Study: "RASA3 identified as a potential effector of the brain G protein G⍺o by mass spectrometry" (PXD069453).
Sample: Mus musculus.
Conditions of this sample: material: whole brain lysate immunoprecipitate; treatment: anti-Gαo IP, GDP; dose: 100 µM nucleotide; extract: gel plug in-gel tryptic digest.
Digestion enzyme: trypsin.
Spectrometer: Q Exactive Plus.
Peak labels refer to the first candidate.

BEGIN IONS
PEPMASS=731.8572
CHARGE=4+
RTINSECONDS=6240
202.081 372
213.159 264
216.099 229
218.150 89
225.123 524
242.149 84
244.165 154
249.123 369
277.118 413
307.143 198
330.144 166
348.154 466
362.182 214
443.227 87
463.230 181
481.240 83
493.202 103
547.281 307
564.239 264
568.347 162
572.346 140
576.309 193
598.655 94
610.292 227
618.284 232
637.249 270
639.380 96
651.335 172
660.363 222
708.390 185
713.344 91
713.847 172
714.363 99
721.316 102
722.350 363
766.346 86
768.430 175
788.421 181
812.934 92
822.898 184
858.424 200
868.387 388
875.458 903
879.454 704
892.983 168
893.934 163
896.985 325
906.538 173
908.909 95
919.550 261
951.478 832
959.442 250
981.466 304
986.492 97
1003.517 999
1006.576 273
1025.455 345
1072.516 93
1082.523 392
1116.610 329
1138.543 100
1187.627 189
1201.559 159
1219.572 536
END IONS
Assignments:
y8: 879.454
b8: 1025.455
y10^2: 547.281
y15^2: 858.424
y14^2: 822.898
y6: 651.335
y16^2: 893.934
b9: 1138.543
y2: 218.150
ID: KFEEFQTDLAAHEERVN[Deamidated]EVSQFAAK, favoured